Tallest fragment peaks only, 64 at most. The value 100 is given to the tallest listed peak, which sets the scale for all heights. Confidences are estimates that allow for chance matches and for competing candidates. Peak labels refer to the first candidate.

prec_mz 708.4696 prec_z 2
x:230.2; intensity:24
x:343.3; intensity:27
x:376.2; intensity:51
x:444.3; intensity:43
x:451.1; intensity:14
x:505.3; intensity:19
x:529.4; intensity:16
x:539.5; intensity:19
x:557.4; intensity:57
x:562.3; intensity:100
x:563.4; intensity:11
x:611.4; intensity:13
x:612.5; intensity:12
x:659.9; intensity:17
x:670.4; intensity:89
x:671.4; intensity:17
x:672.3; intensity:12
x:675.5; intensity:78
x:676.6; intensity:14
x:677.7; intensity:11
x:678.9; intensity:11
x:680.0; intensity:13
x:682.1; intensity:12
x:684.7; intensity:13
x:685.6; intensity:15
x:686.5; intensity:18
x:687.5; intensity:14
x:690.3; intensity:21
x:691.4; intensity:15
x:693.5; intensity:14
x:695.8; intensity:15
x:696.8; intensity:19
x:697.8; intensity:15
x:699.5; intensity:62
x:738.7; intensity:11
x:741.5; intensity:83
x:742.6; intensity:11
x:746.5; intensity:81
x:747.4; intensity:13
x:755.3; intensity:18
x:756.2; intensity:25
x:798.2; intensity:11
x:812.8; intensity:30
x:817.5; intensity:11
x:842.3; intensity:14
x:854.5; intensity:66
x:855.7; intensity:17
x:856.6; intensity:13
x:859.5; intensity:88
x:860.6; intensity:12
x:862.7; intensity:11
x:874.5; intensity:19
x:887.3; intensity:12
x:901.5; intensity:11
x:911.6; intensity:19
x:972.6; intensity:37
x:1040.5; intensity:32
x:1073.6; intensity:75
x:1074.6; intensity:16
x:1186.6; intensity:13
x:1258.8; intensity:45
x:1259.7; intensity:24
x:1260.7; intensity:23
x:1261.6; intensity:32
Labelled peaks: {"376.2": "y1 +K(tmt)", "505.3": "y2 +E", "562.3": "y3 +G", "675.5": "y4 +L", "746.5": "y5 +A", "859.5": "y6 +L", "972.6": "y7 +I", "1073.6": "y8 +T", "343.3": "b1 +(tmt)-L", "444.3": "b2 +T", "557.4": "b3 +I", "670.4": "b4 +L", "741.5": "b5 +A", "854.5": "b6 +L", "911.6": "b7 +G", "1040.5": "b8 +E", "529.4": "a3", "699.5": "precursor-H2O++", "563.4": "y3 13C", "671.4": "b4 13C", "676.6": "y4 13C", "742.6": "b5 13C", "747.4": "y5 13C", "855.7": "b6 13C", "860.6": "y6 13C", "1074.6": "y8 13C"}
Assignment: (tmt)-LTILALGEK(tmt)
Probability correct: 99%
Mods: a TMT 6/10/11-plex tag on the N-terminus and a TMT 6/10/11-plex tag on K9; Precursor mass error: +5.8 ppm; Intensity explained: 64%

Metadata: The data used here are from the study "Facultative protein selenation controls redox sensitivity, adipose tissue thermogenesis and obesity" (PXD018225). The sample was taken from Mus musculus. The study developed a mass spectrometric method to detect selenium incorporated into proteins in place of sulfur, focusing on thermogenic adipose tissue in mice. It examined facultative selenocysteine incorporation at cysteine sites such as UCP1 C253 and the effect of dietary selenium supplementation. enzyme=trypsin. MS2 spectra: CID, acquired on LTQ Orbitrap Velos. Fragments were measured at unit resolution, so match them within 0.5 m/z.